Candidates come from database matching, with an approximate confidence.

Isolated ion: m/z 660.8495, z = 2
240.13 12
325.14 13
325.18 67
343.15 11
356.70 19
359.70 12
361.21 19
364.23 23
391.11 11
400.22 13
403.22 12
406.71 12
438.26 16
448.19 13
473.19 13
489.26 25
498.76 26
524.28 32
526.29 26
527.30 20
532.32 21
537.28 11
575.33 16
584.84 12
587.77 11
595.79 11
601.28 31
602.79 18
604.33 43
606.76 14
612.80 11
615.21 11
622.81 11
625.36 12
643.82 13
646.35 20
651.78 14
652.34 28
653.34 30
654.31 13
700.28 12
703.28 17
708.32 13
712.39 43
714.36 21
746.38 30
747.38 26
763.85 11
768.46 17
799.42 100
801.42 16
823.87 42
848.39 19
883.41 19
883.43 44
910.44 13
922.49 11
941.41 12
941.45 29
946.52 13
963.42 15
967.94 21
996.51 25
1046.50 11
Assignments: 325.18 b3, 361.21 y3, 364.23 LLH internal, 438.26 b4, 489.26 y4, 498.76 y8^2+, 532.32 PLLHA internal, 575.33 b5, 646.35 b6, 652.34 precursor-17^2+, 746.38 y6, 883.43 y7, 996.51 y8
Top candidate: NPLLHAWQVDK [almost certain, 98%]
Formula: C61H93N17O16
Calculated mass: 1319.6986 Da
Error: -10.7 ppm
Matched intensity: 27%
Backbone bonds with an ion: 6 of 10
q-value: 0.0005
Precursor neutral mass: 1319.684 Da

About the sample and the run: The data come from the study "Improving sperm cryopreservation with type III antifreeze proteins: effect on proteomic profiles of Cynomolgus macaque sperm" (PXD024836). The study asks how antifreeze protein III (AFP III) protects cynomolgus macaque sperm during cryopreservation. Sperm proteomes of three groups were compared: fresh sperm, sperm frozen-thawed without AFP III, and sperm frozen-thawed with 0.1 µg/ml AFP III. Washed sperm were sonicated in lysis buffer, and protein was quantified by BCA and digested with trypsin. Peptides were separated on a 25 cm C18 column with a nanoElute UHPLC and analysed label-free on a timsTOF Pro in PASEF mode. Sample details: organism: Macaca fascicularis; material: sperm. The sample was digested using trypsin. Instrument used: timsTOF Pro.